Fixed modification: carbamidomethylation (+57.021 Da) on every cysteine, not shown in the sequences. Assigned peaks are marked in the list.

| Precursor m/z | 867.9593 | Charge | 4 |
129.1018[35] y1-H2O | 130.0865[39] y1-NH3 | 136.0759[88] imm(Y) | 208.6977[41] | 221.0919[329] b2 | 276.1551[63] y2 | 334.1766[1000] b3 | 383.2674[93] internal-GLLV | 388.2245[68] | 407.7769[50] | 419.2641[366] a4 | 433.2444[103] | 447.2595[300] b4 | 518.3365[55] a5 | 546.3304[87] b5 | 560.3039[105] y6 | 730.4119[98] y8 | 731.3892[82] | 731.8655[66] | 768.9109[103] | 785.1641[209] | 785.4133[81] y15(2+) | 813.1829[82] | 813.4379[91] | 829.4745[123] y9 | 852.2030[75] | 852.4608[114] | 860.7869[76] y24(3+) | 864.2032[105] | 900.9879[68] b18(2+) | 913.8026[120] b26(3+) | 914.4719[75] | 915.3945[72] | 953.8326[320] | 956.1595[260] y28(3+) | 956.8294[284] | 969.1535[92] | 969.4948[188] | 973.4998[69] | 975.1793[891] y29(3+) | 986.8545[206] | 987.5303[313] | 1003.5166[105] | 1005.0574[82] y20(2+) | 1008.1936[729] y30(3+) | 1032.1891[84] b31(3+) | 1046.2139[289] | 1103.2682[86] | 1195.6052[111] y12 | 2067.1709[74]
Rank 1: YGLLVGGAASHRYDLGGLVM[Oxidation]VKDNHVVAAGGVEK
Confidence in the match: 0.90
Modified residues: oxidation on M20; Formula: C153H246N44O46S; Calculated monoisotopic mass: 3467.7984 Da; Bond coverage: 15 of 33; Source protein: Nicotinate-nucleotide pyrophosphorylase [carboxylating] (QPRT, Q15274); Precursor neutral mass: 3467.808 Da; Residues whose order the peaks leave open: Y1-G2, G7-S10, H11-D14, L15-L18, M20-K22, D23-H25, V27-A28, A29-G31, E33-K34

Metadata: Sample species: Homo sapiens. Enzyme: trypsin. Fragmentation type: HCD.